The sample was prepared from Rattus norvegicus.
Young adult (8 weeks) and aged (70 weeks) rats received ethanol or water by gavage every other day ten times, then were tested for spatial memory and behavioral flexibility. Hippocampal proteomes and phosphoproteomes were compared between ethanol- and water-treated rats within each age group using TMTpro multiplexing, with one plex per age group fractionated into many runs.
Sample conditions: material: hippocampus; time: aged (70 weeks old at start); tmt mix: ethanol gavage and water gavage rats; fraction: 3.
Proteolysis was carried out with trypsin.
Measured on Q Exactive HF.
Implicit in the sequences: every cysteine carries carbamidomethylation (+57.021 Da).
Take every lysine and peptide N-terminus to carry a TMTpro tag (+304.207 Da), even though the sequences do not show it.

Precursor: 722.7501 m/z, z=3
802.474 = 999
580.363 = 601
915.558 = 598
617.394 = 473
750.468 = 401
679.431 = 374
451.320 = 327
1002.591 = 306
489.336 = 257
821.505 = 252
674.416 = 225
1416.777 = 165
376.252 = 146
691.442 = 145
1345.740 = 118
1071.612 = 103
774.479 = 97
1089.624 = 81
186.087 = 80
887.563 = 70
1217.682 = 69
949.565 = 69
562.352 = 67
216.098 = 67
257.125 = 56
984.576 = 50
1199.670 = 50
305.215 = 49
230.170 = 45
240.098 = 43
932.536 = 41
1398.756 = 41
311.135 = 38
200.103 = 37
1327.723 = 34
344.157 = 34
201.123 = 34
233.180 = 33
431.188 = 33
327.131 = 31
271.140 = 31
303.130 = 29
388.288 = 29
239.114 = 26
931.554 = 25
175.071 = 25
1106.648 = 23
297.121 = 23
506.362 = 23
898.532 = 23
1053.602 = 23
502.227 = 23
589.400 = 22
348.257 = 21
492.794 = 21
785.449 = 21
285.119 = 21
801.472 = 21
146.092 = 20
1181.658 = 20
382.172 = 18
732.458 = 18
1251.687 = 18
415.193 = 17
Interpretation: ALQGQISSQQAAVEK (confidence 99%)
Modified residues: only the fixed ones
Chemical formula: C81[13C]14H162N22[15N]4O30
Monoisotopic mass: 2165.2301 Da
Error: -0.8 ppm
Matched intensity: 92%
Precursor neutral mass: 2165.228 Da
Ion assignments: 451.32 y1 | 580.36 y2 | 679.43 y3 | 750.47 y4 | 821.51 y5 | 949.57 y6 | 1251.69 y9 | 376.25 b1 | 489.34 b2 | 617.39 b3 | 674.42 b4 | 802.47 b5 | 915.56 b6 | 1002.59 b7 | 1089.62 b8 | 1217.68 b9 | 1345.74 b10 | 1416.78 b11 | 562.35 y2-H2O | 732.46 y4-H2O | 931.55 y6-H2O | 932.54 y6-NH3 | 785.45 b5-NH3 | 898.53 b6-NH3 | 984.58 b7-H2O | 1071.61 b8-H2O | 1199.67 b9-H2O | 1327.72 b10-H2O | 1398.76 b11-H2O | 348.26 a1 | 589.40 a3 | 774.48 a5 | 887.56 a6 | 175.07 internal SS | 186.09 internal QG | 200.10 internal QA | 201.12 internal IS | 216.10 internal SQ | 257.13 internal QQ | 271.14 internal QAA | 285.12 internal SSQ-H2O | 303.13 internal SSQ | 344.16 internal SQQ | 415.19 internal SQQA | 431.19 internal SSQQ | 305.22 intact tag